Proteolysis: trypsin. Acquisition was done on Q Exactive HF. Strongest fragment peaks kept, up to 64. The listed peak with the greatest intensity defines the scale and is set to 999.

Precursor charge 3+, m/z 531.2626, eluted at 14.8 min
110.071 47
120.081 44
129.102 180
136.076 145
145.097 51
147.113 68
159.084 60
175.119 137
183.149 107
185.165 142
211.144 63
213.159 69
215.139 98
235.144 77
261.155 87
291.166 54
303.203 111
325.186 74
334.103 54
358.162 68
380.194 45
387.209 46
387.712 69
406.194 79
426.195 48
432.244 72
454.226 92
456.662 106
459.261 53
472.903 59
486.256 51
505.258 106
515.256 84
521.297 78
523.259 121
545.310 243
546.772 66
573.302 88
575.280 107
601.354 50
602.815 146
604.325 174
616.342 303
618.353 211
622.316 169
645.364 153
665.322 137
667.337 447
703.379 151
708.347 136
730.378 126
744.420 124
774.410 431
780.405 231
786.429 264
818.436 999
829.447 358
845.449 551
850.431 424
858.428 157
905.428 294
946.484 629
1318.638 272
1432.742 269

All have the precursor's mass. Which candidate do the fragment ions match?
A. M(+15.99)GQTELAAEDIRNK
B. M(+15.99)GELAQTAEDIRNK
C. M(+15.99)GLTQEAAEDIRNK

(B)
b and y ions matched in the spectrum: 6 for A, 9 for B and 7 for C.

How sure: very high
Interpreted peaks: y1 (147.113); y2 (261.155); y5 (645.364); y6 (774.410); y6²⁺ (387.712); y7 (845.449); y8 (946.484); y10²⁺ (573.302); b3 (334.103); y1-H2O (129.102); b5-CH4SO (454.226); int EDI (358.162)